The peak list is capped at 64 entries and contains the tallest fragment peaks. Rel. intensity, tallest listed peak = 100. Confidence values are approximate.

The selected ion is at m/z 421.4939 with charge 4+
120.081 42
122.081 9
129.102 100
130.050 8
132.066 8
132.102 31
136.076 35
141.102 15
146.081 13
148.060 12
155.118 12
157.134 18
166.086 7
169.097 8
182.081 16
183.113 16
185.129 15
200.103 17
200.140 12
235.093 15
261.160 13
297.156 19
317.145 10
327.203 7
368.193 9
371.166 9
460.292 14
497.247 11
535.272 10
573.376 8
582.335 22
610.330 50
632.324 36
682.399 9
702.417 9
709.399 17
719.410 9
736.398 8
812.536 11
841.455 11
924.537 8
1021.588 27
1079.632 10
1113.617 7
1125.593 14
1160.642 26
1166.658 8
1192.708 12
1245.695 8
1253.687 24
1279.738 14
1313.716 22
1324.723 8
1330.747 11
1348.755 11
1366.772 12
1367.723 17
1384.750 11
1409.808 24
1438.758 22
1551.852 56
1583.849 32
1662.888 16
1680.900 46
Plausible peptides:
* LAKFLEKKYASSANL (confident)
Mods: none
Chemical formula: C78H127N19O22
Calculated monoisotopic mass: 1681.9403 Da
Mass error: +3.7 ppm
Matched intensity: 26%
Backbone bonds with an ion: 9 of 14
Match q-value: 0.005
Protein: Alpha-1-antiproteinase (SERPINA1, P34955)
Residues: 294-308
Protein's organism: Bos taurus
Order not shown by the fragments: L1-A2, K3-F4, K7-A10
Annotated peaks: 132.102 = y1 | 185.129 = b2 | 460.292 = b4 | 573.376 = b5 | 702.417 = b6 | 1192.708 = b10 | 1279.738 = b11 | 1366.772 = b12 | 719.410 = b13 2+ | 1551.852 = b14 | 1348.755 = b12-H2O | 157.134 = a2 | 317.145 = internal ASSA | 120.081 = Imm-F | 136.076 = Imm-Y

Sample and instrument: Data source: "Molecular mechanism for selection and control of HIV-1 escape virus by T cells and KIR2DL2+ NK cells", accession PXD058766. Species in the dataset: Homo sapiens and Human immunodeficiency virus 1. Sample conditions: strain: CD4.221-C*12:02; material: B lymphoblastoid cells; treatment: HIV-1 NL4-3 PolV472A infection; genotype: virus Pol V472A mutant; time: 3 days post infection; extract: HLA class I peptides (W6/32 immunoprecipitation); fraction: even fraction pool. These peptides were analyzed without prior protease digestion. For these measurements the instrument was Q Exactive HF.